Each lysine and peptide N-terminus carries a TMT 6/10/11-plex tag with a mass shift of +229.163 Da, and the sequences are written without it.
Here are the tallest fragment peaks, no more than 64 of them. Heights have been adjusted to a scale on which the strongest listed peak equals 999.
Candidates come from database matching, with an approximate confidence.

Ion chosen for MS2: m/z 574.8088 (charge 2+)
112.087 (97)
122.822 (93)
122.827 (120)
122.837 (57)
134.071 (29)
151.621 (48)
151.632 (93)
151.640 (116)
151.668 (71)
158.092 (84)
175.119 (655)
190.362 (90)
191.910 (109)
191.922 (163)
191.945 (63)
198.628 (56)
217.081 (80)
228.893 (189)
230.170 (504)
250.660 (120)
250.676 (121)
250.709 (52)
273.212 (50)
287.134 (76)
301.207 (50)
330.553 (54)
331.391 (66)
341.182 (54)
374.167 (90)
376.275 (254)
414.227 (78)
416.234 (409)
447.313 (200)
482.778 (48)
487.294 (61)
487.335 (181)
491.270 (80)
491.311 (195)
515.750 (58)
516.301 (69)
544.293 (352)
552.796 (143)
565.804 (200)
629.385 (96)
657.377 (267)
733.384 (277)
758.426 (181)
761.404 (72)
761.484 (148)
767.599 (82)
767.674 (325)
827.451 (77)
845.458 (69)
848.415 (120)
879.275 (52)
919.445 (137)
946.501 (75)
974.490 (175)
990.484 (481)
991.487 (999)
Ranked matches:
#1 ADQITSER (confident)
Mods: only the fixed ones
Chemical formula: C44[13C]4H82N13[15N]O18
Error: -0.5 ppm
Intensity explained: 42%
Bonds covered: 7 of 7
Observed mass: 1147.603 Da
Fragment annotation:
175.119  y1 +R
733.384  y6
848.415  y7 +D
301.207  b1 +A
416.234  b2 +D
544.293  b3 +Q
657.377  b4 +I
758.426  b5 +T
845.458  b6 +S
974.490  b7 +E
158.092  y1-NH3
287.134  y2-NH3
374.167  y3-NH3
827.451  b6-H2O
273.212  a1
516.301  a3
629.385  a4
946.501  a7
565.804  p-H2O^2+
112.087  Imm-R-NH3
230.170  cleaved tag

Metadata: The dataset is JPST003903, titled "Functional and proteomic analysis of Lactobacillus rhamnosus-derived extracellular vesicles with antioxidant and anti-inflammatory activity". The sample analysed here came from Lacticaseibacillus rhamnosus. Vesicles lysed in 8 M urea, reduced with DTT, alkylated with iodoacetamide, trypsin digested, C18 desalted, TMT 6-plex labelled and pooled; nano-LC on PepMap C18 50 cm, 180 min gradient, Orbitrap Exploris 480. Experimental condition: strain: BS-Pro-8 (KCTC 15876BP); material: bacterial vesicles (extracellular vesicles and cell-derived vesicles, pooled); method: TMT 6-plex, nano-LC C18, Orbitrap Exploris 480; tmt channels: extracellular vesicles and cell-derived vesicles. Digestion: trypsin. For these spectra the fragmentation method was HCD.